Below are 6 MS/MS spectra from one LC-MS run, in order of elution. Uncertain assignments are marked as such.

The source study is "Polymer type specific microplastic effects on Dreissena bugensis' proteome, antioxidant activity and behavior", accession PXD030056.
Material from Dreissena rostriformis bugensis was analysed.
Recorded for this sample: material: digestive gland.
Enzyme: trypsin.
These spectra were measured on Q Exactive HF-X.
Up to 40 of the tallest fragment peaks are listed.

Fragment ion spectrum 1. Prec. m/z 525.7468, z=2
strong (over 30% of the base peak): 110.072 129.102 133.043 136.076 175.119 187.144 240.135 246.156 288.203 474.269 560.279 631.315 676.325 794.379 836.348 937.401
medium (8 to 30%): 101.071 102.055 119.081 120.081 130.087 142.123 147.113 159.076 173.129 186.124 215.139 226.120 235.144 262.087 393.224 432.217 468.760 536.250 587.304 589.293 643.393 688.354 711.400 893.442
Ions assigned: y1 +R (175.119) | y2 +I (288.203) | y4 +GE (474.269) | y5 +D (589.293) | y6 +S (676.325) | y7 +C(cam) (836.348) | y8 +T (937.401) | b2 +IT (215.139) | a2 (187.144) | imm. E (102.055) | imm. C(cam) (133.043)
Possible peptides:
1. ITC(cam)SDGEIR - almost certain
Modified residues: carbamidomethylation on C3; Chemical formula: C41H71N13O17S; Calculated monoisotopic mass: 1049.4812 Da; Precursor mass error: -2.0 ppm; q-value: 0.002

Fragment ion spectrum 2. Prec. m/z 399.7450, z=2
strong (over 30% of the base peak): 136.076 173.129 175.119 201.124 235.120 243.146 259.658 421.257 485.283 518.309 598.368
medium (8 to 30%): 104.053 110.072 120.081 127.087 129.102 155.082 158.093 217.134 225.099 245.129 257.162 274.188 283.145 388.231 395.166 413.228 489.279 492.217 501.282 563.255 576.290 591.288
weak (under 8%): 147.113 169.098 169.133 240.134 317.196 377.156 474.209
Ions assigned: y1 +R (175.119) | y3 +AA (317.196) | y4 +A (388.231) | y5 +P (485.283) | y5(2+) (243.146) | y6 +L (598.368) | b2 +TV (201.124) | y1-NH3 (158.093) | a2 (173.129) | int. PA (169.098) | int. PAA (240.134)
Possible peptides:
1. TVLPAAAR - highly likely
Modified residues: none; Chemical formula: C35H63N11O10; Calculated monoisotopic mass: 797.4759 Da; Precursor mass error: -0.6 ppm; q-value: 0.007

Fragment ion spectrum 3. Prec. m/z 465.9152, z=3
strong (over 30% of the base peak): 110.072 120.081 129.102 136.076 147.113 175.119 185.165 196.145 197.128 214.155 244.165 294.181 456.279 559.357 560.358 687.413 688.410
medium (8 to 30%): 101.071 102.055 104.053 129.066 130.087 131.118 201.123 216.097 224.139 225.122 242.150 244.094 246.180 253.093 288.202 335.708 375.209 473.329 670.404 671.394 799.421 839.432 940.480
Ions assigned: y1 +K (147.113) | y2 +P (244.165) | y3 +M (375.209) | y7 (839.432) | y8 +T (940.480) | y1-H2O (129.102) | y1-NH3 (130.087) | a2 (185.165) | imm. E (102.055) | imm. M (104.053) | imm. H (110.072)
Possible peptides:
1. LVNETEVHVMPK - highly likely
Modified residues: none; Chemical formula: C61H102N16O19S; Calculated monoisotopic mass: 1394.7228 Da; Precursor mass error: +0.7 ppm; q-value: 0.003

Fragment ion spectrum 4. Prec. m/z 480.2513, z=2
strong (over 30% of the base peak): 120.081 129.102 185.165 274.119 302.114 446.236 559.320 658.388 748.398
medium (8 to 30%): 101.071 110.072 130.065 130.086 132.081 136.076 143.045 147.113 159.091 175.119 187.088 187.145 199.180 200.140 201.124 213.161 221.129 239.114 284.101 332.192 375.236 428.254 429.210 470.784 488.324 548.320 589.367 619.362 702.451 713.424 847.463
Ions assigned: y1 +K (147.113) | y3 +GQ (332.192) | y4 +N (446.236) | y5 +I (559.320) | y6 +V (658.388) | b2 +DW (302.114) | y1-H2O (129.102) | y1-NH3 (130.086) | y4-NH3 (429.210) | b2-H2O (284.101) | a2 (274.119) | int. VI-CO (185.165) | int. VI (213.161) | imm. Q (101.071) | imm. W (159.091)
Possible peptides:
1. DWVINGQK - highly likely
Modified residues: none; Chemical formula: C43H66N12O13; Calculated monoisotopic mass: 958.4872 Da; Precursor mass error: +0.9 ppm; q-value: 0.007

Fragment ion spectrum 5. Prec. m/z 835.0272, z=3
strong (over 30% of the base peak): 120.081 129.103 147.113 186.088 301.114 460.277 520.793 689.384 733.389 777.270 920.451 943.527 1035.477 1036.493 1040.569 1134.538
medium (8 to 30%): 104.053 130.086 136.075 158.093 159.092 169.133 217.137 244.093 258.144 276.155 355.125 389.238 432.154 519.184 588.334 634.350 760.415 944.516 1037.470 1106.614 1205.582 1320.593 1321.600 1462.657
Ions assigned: no ion series assigned
Possible peptides: no confident match

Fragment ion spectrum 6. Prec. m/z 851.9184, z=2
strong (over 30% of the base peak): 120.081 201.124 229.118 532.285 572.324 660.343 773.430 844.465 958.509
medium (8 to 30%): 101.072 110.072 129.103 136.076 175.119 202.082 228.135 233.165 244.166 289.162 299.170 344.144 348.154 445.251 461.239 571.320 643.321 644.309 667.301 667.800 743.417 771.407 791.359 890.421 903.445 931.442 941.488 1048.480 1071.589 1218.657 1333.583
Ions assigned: no ion series assigned
Possible peptides: unassigned